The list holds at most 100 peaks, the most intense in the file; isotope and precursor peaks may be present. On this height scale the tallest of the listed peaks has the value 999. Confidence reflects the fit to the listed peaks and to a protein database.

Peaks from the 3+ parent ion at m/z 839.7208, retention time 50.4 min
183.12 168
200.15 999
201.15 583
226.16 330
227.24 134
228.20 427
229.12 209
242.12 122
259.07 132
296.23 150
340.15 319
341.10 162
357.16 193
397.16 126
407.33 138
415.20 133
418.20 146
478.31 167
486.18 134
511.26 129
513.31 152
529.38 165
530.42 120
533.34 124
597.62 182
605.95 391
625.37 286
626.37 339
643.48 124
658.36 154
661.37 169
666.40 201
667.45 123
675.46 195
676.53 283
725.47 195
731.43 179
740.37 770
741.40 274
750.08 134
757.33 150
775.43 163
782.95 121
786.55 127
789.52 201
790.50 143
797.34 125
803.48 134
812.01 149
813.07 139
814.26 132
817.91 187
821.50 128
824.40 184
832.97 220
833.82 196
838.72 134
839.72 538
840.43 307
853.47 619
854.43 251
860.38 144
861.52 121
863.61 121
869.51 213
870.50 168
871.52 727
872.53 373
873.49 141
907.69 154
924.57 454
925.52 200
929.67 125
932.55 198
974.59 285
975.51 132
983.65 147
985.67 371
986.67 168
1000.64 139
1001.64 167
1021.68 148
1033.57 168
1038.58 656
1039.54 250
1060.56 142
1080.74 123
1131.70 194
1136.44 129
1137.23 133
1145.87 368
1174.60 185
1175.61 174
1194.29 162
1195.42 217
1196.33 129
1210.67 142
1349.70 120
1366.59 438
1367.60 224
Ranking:
* ISLTNSDM[Oxidation]NSDGDINALDFAM[Oxidation]LK: confident
Precursor mass error: -0.2 ppm; Explained intensity: 28%; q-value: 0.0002; From protein: cellulase (Ccel_0740, B8I7W1)
Annotated peaks:
- b2-H2O, 183.12
- b3-H2O, 296.23
- y3, 407.33
- b4, 415.20
- y4, 478.31
- b5, 529.38
- y5, 625.37
- b12^2+, 626.37
- b7, 731.43
- y6, 740.37
- y6 iso1, 741.40
- b15^2+, 797.34
- b16^2+, 832.97
- y7, 853.47
- y7 iso1, 854.43
- b8-H2O, 860.38
- y8, 924.57
- y8 iso1, 925.52
- y9, 1038.58
- y9 iso1, 1039.54
- b13, 1366.59
- b13 iso1, 1367.60

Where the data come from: The sample: organism: Ruminiclostridium cellulolyticum + Desulfovibrio vulgaris + Methanospirillum hungatei + Methanosaeta concilii; strain: H10 + Hildenborough + JF-1 + GP6; material: cells (quad-culture cell pellet); medium: modified VM medium with 10 g/L cellulose. The peptides result from digestion with trypsin. The peptide ions were fragmented by HCD; the mass spectrometer was LTQ Orbitrap Elite. Low-resolution MS/MS; allow 0.5 m/z on fragment masses.